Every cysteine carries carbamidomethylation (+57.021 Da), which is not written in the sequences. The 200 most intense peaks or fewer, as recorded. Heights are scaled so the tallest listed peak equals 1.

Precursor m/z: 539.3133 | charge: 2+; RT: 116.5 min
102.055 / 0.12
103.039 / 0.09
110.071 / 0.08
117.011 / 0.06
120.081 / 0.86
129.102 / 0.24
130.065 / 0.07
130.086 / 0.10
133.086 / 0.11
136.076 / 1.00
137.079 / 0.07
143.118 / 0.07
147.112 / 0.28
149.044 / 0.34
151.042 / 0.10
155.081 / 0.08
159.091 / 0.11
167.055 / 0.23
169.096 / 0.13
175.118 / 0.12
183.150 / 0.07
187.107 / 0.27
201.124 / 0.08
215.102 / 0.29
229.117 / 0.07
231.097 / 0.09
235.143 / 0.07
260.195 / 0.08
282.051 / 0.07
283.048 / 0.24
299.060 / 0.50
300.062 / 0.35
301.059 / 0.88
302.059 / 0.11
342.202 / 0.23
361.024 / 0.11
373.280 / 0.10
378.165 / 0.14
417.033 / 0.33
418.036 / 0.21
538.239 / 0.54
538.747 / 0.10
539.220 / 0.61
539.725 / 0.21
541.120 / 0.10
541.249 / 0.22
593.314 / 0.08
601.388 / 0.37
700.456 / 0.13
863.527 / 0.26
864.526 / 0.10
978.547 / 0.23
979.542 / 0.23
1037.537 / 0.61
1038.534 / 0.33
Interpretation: VDYVVELLK (confidence 0.99)
Modifications: none
Elemental formula: C51H84N10O15
Theoretical neutral mass: 1076.6118 Da
Precursor mass error: +0.3 ppm
Share of listed intensity explained: 34%
Backbone bonds with an ion: 7 of 8
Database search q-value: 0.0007
Order taken from the database: V5-E6
Assigned peaks: y1 (147.11), y2 (260.20), y3 (373.28), y5 (601.39), y6 (700.46), y7 (863.53), y8 (978.55), b2 (215.10), b3 (378.17), y1-18 (129.10), y1-17 (130.09), a2 (187.11), int. VEL (342.20), Imm-E (102.06), Imm-Y (136.08), Imm-Y iso1 (137.08), y7 iso1 (864.53), y8 iso1 (979.54)

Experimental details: Enzyme used for proteolysis: trypsin. Recorded with HCD fragmentation (instrument: Q Exactive HF).